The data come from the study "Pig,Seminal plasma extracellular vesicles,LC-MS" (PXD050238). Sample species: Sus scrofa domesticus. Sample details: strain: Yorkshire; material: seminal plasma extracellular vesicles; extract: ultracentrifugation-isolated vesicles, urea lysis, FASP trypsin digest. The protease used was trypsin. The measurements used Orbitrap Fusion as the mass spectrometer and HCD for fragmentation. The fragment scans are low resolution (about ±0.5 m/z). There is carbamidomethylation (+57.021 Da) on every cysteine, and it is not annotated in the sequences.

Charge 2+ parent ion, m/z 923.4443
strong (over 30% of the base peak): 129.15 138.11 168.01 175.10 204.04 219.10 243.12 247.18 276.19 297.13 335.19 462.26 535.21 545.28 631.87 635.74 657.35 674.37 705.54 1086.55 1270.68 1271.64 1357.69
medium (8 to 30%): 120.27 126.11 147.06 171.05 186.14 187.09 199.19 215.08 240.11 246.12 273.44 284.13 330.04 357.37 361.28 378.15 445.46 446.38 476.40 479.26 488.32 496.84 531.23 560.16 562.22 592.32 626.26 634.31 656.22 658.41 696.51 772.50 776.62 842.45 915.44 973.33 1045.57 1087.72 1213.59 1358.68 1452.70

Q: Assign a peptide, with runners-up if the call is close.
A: FVNQSPSPFHAVAECR (very strong)

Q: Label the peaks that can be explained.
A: 175.10 = y1+ | 219.10 = a2+ | 247.18 = b2+ | 335.19 = y2+ | 361.28 = b3+ | 535.21 = y4+ | 634.31 = y5+ | 635.74 = y11++ | 656.22 = b6-NH3+ or b12++ | 705.54 = y6+ | 842.45 = y7+ | 1086.55 = y9+ | 1087.72 = y9+ iso1 | 1270.68 = y11+ | 1271.64 = y11+ iso1 | 1357.69 = y12+ | 1358.68 = y12+ iso1

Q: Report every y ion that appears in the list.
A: y1, y2, y4, y5, y6, y7, y9, y11 and y12.

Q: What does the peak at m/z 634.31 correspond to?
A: mz=634.31; ion=y5+; description=the last 5 residues (VAECR), charge 1+

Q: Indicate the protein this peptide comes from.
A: Aspartyl aminopeptidase (DNPEP, A0A8D2C657), residues 20 to 35; number of other genes with the same peptide: 6.